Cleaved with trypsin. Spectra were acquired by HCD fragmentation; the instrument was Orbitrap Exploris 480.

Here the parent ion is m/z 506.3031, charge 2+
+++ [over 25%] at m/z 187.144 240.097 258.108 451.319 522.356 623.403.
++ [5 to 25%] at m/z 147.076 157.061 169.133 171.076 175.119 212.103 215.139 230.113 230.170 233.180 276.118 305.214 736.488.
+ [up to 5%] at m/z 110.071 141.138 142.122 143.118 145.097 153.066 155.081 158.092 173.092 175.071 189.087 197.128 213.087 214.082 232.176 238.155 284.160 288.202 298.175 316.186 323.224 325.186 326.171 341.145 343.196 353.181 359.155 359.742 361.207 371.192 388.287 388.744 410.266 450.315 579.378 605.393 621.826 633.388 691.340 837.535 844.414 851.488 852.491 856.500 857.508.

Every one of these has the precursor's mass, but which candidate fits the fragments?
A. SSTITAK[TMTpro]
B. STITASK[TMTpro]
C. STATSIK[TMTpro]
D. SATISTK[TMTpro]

A: SSTITAK[TMTpro]. In terms of matched b and y ions, the counts are 7 for A, 2 for B, 2 for C and 1 for D.

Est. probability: 98%
Interpreted peaks:
TA-CO internal	145.097
a2	147.076
TA-H2O internal	155.081
b2-H2O	157.061
ST-H2O internal	171.076
TA internal	173.092
b2	175.071
TI-CO internal	187.144
ST internal	189.087
TI-H2O internal	197.128
TI internal	215.139
b3-H2O	258.108
b3	276.118
TIT-H2O internal	298.175
tag ion	305.214
TIT internal	316.186
y4-H2O++	359.742
b4-H2O	371.192
y5-H2O++	410.266
y1	451.319
y2	522.356
y3-H2O	605.393
y3	623.403
y4	736.488
y5	837.535